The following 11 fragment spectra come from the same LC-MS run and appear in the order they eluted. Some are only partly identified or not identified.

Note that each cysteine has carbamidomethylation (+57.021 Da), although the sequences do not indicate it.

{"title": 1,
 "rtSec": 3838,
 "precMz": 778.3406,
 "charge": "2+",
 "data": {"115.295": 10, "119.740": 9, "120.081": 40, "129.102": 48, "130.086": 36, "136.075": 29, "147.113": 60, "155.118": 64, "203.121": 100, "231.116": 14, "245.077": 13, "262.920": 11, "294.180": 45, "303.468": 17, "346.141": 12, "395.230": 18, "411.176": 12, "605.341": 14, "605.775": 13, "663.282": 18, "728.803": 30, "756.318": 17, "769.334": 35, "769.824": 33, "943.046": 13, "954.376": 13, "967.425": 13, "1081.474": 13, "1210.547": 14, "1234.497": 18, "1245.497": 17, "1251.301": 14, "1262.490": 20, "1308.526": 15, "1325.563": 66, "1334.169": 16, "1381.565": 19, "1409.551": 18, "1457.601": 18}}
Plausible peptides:
1. VMDENSAQTYTFK, carrying a sodium ion in place of a proton (+21.982 Da) at an undetermined site | 90%
Peak annotations: [(120.081, "imm(F)"), (129.102, "y1-H2O"), (130.086, "y1-NH3"), (136.075, "imm(Y)"), (147.113, "y1"), (203.121, "a2"), (231.116, "b2"), (294.180, "y2"), (346.141, "b3"), (395.230, "y3"), (605.775, "y10^2"), (663.282, "y11^2"), (728.803, "y12^2"), (769.334, "parent-H2O^2"), (769.824, "parent-NH3^2"), (1210.547, "y10"), (1234.497, "a11"), (1262.490, "b11"), (1308.526, "y11-NH3"), (1325.563, "y11"), (1381.565, "a12"), (1409.551, "b12")]

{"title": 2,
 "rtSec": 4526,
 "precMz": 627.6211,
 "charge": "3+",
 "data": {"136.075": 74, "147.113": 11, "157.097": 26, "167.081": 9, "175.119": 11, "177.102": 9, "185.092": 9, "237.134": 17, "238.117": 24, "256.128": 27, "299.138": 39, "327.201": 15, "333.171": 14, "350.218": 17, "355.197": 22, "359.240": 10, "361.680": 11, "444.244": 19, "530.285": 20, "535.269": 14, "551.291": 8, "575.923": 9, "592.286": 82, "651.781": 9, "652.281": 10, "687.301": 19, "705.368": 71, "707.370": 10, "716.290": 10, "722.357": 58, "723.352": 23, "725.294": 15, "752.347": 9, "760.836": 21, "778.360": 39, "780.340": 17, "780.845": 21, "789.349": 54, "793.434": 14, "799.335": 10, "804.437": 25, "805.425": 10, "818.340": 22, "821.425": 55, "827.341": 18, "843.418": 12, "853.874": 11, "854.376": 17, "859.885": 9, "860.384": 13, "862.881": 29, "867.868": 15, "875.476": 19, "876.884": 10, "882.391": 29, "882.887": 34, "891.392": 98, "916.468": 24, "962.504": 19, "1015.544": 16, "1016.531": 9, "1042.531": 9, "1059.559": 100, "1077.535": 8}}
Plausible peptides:
1. VGFGFAAGGSEFGSKPAEK with a calcium ion in place of two protons (+37.947 Da) (unlocalised) | 40%
Peak annotations: [(147.113, "y1"), (157.097, "b2"), (444.244, "y4"), (651.781, "y13^2"), (652.281, "y13^2 iso1"), (687.301, "y14^2"), (760.836, "y15^2"), (780.340, "y16-H2O^2"), (780.845, "y16-H2O^2 iso1"), (789.349, "y16^2"), (853.874, "y17-H2O^2"), (854.376, "y17-NH3^2"), (862.881, "y17^2"), (867.868, "b18^2"), (882.391, "y18-H2O^2"), (882.887, "y18-NH3^2"), (891.392, "y18^2")]

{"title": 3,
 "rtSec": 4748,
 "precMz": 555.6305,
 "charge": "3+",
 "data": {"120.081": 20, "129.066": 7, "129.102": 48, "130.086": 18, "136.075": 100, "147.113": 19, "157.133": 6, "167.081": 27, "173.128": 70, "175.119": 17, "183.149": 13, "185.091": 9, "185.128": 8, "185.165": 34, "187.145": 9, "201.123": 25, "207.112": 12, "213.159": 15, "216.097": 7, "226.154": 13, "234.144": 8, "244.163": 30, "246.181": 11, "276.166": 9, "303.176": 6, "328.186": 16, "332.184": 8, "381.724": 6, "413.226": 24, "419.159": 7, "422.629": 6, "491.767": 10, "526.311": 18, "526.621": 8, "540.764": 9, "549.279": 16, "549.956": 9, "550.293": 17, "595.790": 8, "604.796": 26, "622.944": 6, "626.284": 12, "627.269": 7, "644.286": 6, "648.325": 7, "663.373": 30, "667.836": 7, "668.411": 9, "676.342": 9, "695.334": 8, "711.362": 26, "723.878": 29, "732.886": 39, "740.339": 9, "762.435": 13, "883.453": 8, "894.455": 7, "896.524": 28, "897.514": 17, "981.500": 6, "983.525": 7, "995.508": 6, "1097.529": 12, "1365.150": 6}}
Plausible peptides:
1. SLLDEKLKDEIVPK and a calcium ion in place of two protons (+37.947 Da), position not fixed by the fragments | 40%
Peak annotations: [(129.102, "y1-H2O"), (130.086, "y1-NH3"), (147.113, "y1"), (173.128, "a2"), (201.123, "b2"), (226.154, "y2-H2O"), (244.163, "y2"), (526.621, "y13^3"), (540.764, "b9^2"), (549.956, "parent-NH3^3"), (550.293, "parent-NH3^3 iso1"), (676.342, "y11^2"), (711.362, "b12^2"), (723.878, "y12-H2O^2"), (732.886, "y12^2")]

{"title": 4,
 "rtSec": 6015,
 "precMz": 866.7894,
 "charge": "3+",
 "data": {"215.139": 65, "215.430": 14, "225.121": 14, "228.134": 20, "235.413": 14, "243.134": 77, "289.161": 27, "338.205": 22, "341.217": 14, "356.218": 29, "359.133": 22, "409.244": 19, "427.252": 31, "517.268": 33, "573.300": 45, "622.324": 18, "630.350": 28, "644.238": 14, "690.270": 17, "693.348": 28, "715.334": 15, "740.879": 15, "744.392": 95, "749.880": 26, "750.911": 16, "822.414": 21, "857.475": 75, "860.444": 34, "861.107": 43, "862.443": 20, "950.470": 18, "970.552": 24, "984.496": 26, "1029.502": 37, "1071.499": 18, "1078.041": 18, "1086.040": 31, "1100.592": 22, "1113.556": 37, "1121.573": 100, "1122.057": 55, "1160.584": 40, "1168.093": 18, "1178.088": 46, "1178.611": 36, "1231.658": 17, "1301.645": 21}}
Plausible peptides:
1. ELLAINNRKEDSDELINIVENR via the M+1 peak | 99%
Residues whose order the peaks leave open: E1-L2, N6-D11, S12-D13, V19-E20, N21-R22
Peak annotations: [(215.139, "a2"), (225.121, "b2-H2O"), (228.134, "IN internal"), (243.134, "b2"), (289.161, "y2"), (338.205, "b3-H2O"), (341.217, "LIN internal"), (356.218, "b3"), (409.244, "b4-H2O"), (427.252, "b4"), (517.268, "y4"), (630.350, "y5"), (740.879, "b13-H2O^2"), (744.392, "y6"), (749.880, "b13^2"), (857.475, "y7"), (860.444, "parent-H2O^3"), (862.443, "b15-NH3^2"), (970.552, "y8"), (984.496, "b17^2"), (1029.502, "y17^2"), (1086.040, "y18^2"), (1121.573, "y19^2"), (1178.088, "y20^2"), (1301.645, "y11")]

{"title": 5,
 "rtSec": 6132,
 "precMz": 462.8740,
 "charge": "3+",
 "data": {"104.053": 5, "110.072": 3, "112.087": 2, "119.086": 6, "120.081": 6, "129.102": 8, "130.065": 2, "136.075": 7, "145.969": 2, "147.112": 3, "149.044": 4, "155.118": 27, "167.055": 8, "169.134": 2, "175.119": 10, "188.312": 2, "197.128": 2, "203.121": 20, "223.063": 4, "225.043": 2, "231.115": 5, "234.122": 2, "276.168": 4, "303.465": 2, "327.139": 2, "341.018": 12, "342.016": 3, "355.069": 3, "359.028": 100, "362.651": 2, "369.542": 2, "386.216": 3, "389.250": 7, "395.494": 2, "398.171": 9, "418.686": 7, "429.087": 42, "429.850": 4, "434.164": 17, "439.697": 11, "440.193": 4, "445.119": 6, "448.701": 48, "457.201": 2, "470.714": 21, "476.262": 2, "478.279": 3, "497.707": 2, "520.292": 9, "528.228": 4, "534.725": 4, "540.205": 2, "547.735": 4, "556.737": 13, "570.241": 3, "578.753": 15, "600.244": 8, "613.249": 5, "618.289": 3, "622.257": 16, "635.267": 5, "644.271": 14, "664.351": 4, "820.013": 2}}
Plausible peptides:
1. VMTDPVADMLTR with a calcium ion in place of two protons (+37.947 Da) (unlocalised) | 90%
Peak annotations: [(104.053, "imm(M)"), (112.087, "imm(R-NH3)"), (175.119, "y1"), (203.121, "a2"), (231.115, "b2"), (276.168, "y2"), (389.250, "y3"), (429.850, "y11^3"), (457.201, "parent-NH3^3"), (470.714, "y8^2"), (520.292, "y4"), (528.228, "y9^2"), (570.241, "y10-NH3^2"), (578.753, "y10^2"), (635.267, "y11-H2O^2"), (644.271, "y11^2")]

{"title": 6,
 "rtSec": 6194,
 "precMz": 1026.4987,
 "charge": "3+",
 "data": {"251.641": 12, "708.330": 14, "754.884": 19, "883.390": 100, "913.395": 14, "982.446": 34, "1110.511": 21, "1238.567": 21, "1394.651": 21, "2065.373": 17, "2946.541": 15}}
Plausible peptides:
1. QLM(+15.99)DEYDRTLSSIIGVQQVPEEDTHR via the M+2 peak | 60%
Peak annotations: [(883.390, "y7"), (982.446, "y8"), (1110.511, "y9"), (1238.567, "y10"), (1394.651, "y12")]

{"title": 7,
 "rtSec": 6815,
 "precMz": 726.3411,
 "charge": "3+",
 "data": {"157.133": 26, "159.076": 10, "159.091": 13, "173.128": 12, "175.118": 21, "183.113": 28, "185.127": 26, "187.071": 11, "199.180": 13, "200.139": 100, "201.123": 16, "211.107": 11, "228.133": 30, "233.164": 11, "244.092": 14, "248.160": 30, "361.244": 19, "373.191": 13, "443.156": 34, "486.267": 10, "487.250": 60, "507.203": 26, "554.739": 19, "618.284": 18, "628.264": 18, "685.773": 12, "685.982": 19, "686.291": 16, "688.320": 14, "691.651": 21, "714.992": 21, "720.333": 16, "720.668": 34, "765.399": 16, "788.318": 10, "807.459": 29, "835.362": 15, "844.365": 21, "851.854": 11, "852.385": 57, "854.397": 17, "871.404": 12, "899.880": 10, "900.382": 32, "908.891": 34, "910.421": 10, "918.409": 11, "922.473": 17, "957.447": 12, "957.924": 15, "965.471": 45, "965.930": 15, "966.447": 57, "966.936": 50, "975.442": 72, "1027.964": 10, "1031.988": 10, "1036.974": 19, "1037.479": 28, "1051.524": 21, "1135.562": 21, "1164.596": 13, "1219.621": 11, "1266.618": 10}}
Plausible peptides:
1. NLNENFDKIEDGFLELTK with a calcium ion in place of two protons (+37.947 Da) (unlocalised) | 90%
Peak annotations: [(200.139, "a2"), (211.107, "b2-NH3"), (228.133, "b2"), (244.092, "NE internal"), (248.160, "y2"), (361.244, "y3"), (507.203, "b8^2"), (554.739, "b9-H2O^2"), (628.264, "b10^2"), (685.773, "b11^2"), (688.320, "y17^3"), (720.333, "parent-H2O^3"), (720.668, "parent-NH3^3"), (807.459, "y7"), (835.362, "b14-H2O^2"), (844.365, "b14^2"), (899.880, "b15-H2O^2"), (900.382, "b15-NH3^2"), (908.891, "b15^2"), (918.409, "y15^2"), (922.473, "y8"), (966.447, "y16-H2O^2"), (966.936, "y16-NH3^2"), (975.442, "y16^2"), (1031.988, "y17^2"), (1051.524, "y9"), (1164.596, "y10")]

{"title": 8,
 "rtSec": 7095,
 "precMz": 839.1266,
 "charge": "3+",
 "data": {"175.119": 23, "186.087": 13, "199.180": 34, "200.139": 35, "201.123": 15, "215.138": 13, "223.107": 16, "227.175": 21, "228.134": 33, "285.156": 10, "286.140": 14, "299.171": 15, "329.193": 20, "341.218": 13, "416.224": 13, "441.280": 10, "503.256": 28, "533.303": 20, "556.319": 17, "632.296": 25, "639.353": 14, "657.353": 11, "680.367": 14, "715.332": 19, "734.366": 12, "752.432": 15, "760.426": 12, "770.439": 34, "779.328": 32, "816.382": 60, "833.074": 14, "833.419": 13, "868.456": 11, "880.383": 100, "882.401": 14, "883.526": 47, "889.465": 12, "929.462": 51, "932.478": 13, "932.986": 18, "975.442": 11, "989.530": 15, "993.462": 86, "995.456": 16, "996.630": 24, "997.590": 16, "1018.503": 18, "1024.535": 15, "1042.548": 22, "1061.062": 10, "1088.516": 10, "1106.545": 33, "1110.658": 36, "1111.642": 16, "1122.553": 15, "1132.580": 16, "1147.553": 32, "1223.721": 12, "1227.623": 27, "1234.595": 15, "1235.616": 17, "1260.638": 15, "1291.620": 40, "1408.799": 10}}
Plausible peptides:
1. AKQIDTILINIGQLLTM(+15.99)ESSGPR via the M+1 peak | 99%
Residues whose order the peaks leave open: A1-K2, Q3-I4, D5-T6, I9-N10, G21-P22
Peak annotations: [(175.119, "y1"), (186.087, "GQ internal"), (199.180, "IL-CO internal"), (200.139, "b2"), (215.138, "TI internal"), (227.175, "IL internal"), (228.134, "IN internal"), (285.156, "NIG internal"), (299.171, "IGQ internal"), (329.193, "y3"), (341.218, "LIN internal"), (416.224, "y4"), (441.280, "b4"), (503.256, "y5"), (632.296, "y6"), (639.353, "b6-H2O"), (657.353, "b6"), (715.332, "y7-CH4SO"), (752.432, "b7-H2O"), (770.439, "b7"), (779.328, "y7"), (816.382, "y8-CH4SO"), (880.383, "y8"), (883.526, "b8"), (929.462, "y9-CH4SO"), (975.442, "y9-H2O"), (993.462, "y9"), (1042.548, "y10-CH4SO"), (1106.545, "y10"), (1110.658, "b10"), (1223.721, "b11"), (1227.623, "y12-CH4SO"), (1234.595, "y11"), (1291.620, "y12"), (1408.799, "b13")]

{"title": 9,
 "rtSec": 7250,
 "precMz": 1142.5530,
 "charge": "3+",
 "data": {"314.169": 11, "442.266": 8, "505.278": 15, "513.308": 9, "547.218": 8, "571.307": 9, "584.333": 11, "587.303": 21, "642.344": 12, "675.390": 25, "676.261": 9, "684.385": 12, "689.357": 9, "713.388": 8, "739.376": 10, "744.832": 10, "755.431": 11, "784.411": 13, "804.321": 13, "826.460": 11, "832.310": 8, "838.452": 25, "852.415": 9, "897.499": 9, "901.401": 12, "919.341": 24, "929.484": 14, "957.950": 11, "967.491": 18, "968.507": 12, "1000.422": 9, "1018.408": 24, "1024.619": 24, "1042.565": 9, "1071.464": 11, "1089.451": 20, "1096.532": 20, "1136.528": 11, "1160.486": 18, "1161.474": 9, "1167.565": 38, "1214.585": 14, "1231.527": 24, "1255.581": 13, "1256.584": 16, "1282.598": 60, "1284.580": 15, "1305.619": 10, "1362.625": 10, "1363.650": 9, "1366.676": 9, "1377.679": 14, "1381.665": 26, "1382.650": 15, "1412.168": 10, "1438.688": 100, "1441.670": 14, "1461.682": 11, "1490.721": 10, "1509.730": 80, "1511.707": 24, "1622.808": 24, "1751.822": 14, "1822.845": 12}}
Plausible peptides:
1. SPTCTEQDVAAAKELAEIAGVDAEEYGLNMLK via the M+2 peak | 99%
Residues whose order the peaks leave open: S1-T5, K13-E14, L15-A16, G27-L28, N29-K32
Peak annotations: [(314.169, "ELA internal"), (442.266, "AKEL internal"), (505.278, "y4"), (547.218, "b5"), (675.390, "y6"), (676.261, "b6"), (744.832, "b14^2"), (804.321, "b7"), (838.452, "y7"), (901.401, "b17^2"), (919.341, "b8"), (957.950, "b18^2"), (967.491, "y8"), (968.507, "y18^2"), (1000.422, "b9-H2O"), (1018.408, "b9"), (1089.451, "b10"), (1096.532, "y9"), (1160.486, "b11"), (1167.565, "y10"), (1231.527, "b12"), (1282.598, "y11"), (1284.580, "b25-H2O^2"), (1363.650, "y12-H2O"), (1381.665, "y12"), (1438.688, "y13"), (1509.730, "y14"), (1622.808, "y15"), (1751.822, "y16")]

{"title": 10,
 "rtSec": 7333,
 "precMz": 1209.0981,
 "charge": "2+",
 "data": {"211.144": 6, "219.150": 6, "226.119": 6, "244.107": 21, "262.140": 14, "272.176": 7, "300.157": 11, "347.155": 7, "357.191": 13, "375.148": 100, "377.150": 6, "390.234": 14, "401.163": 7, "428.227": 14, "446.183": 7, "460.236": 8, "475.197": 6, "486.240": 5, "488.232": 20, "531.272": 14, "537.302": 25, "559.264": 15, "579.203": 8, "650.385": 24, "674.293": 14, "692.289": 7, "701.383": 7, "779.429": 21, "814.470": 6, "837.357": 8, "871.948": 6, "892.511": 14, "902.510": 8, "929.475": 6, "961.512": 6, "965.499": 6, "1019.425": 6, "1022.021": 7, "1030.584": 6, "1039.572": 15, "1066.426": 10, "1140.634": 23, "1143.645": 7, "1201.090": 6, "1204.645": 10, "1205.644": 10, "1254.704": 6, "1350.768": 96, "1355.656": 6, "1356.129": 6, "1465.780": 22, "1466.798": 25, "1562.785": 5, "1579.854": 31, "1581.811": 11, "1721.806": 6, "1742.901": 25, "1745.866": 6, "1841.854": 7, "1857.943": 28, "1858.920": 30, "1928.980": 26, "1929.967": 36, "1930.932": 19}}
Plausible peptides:
1. MGWLADYNDPITFLELFKDK via the M+1 peak | 99%
Residues whose order the peaks leave open: M1-W3, P10-I11, D19-K20
Peak annotations: [(211.144, "PI internal"), (244.107, "GW internal"), (262.140, "y2"), (300.157, "LAD internal"), (347.155, "a3"), (357.191, "GWL internal"), (375.148, "b3"), (390.234, "y3"), (428.227, "GWLA internal"), (460.236, "a4"), (488.232, "b4"), (531.272, "a5"), (537.302, "y4"), (559.264, "b5"), (650.385, "y5"), (674.293, "b6"), (701.383, "PITFLE internal"), (779.429, "y6"), (837.357, "b7"), (871.948, "y14^2"), (892.511, "y7"), (929.475, "y15^2"), (1039.572, "y8"), (1066.426, "b9"), (1140.634, "y9"), (1350.768, "y11"), (1465.780, "y12"), (1562.785, "y13-NH3"), (1579.854, "y13"), (1742.901, "y14"), (1857.943, "y15"), (1928.980, "y16"), (1929.967, "y16 iso1")]

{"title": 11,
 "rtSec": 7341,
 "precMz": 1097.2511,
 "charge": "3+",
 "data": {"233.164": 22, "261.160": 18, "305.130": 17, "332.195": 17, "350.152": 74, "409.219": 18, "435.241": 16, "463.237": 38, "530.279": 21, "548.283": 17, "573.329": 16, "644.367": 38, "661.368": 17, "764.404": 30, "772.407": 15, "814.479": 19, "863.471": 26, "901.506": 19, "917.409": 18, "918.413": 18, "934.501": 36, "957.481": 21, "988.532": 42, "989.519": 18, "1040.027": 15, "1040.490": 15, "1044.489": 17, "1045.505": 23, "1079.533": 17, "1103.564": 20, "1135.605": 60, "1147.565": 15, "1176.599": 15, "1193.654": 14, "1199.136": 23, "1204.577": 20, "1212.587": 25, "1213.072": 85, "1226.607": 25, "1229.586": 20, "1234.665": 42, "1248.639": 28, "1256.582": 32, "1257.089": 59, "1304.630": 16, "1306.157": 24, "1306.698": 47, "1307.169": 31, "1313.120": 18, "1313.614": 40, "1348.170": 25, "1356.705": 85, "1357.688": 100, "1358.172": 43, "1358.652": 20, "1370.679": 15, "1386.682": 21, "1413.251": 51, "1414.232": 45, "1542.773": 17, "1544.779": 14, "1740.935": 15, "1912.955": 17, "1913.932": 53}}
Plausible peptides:
1. FAMLLTDVSDIVKDTEFKVFSSAVANGGVVK via the M+2 peak | 90%
Residues whose order the peaks leave open: F1-M3, T6-V8, S9-K18, A23-V24, N26-K31
Peak annotations: [(350.152, "b3"), (435.241, "a4"), (463.237, "b4"), (573.329, "y6"), (644.367, "y7"), (814.479, "y9"), (901.506, "y10"), (988.532, "y11"), (1135.605, "y12"), (1199.136, "y23^2"), (1234.665, "y13"), (1348.170, "y26-NH3^2"), (1356.705, "y26^2"), (1413.251, "y27^2")]

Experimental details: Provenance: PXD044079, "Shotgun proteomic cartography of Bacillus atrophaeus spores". Source organism: Bacillus atrophaeus ATCC 9372. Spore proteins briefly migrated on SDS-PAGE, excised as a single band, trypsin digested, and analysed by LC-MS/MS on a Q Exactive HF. Experimental condition: strain: ATCC 9372; material: spores; extract: SDS-PAGE single band, trypsin digest. The enzyme used for digestion was trypsin. Instrument | Q Exactive HF.